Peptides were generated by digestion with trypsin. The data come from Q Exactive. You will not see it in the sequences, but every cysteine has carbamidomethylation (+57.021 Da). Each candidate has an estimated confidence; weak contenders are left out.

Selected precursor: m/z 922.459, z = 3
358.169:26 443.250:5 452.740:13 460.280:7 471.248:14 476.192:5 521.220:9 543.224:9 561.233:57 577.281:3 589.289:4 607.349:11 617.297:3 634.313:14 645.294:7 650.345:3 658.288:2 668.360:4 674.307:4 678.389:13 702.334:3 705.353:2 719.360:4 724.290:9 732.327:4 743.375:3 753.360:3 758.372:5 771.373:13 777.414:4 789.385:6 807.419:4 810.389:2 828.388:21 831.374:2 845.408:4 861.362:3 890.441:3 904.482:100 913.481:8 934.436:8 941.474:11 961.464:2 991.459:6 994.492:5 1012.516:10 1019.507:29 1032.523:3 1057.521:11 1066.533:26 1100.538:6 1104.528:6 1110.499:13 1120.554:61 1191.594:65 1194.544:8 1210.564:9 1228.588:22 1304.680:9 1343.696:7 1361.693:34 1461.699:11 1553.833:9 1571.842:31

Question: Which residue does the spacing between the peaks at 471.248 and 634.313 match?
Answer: It works out to 163.065, which fits tyrosine (Y) (residue mass 163.063).

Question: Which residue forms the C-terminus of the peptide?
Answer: K = lysine.

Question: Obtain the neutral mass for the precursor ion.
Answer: From (m/z − 1.00728) × 3 we get 2764.355 Da.

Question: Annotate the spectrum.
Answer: y4 = 460.280, y5 +F = 607.349, y6 +A = 678.389, y7 +E = 807.419, y8 +P = 904.482, y8²⁺ = 452.740, y9 +D = 1019.507, y10 +T = 1120.554, y11 +A = 1191.594, y12 +L = 1304.680, y13 +G = 1361.693, y15 +PL = 1571.842, y21²⁺ = 1066.533, b4 = 471.248, b5 +Y = 634.313, b8 +PGG = 845.408, b11 +SFD = 1194.544, b14 +PLG = 1461.699, y4-NH3 = 443.250, y13-H2O = 1343.696, y15-H2O = 1553.833, y15-H2O²⁺ = 777.414, y21-H2O²⁺ = 1057.521, int(PGGSFD) = 561.233, int(PEAFAE) = 645.294

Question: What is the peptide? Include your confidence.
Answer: EDLLYPGGSFDPLGLATDPEAFAELK - 0.99